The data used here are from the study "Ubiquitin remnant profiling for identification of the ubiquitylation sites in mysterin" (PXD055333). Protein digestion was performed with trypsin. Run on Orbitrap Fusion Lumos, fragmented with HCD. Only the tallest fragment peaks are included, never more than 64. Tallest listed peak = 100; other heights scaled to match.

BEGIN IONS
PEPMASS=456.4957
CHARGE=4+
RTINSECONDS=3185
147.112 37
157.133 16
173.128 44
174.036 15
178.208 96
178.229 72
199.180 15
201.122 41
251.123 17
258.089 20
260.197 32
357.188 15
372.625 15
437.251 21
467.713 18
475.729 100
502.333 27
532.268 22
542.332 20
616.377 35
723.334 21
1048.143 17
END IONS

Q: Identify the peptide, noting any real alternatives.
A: C[+57.0215]PNLTHLNLSGNK[+114.0429]IK - very high

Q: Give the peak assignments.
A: 475.729 b8++, 173.128 LS-CO internal, 201.122 LS internal, 147.112 y1, 616.377 y4, 260.197 y2, 502.333 y3, 532.268 b9++, 258.089 b2, 357.188 NK[+114.0429] internal

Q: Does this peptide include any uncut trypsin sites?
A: Missed sites: 0.

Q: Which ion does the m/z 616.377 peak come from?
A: Ion y4 is the peak at m/z 616.377: the last 4 residues (NKIK), charge 1+.

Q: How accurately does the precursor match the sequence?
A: Calculated m/z: 456.4953; error: +1.0 ppm.

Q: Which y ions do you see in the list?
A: y1, y2, y3 and y4.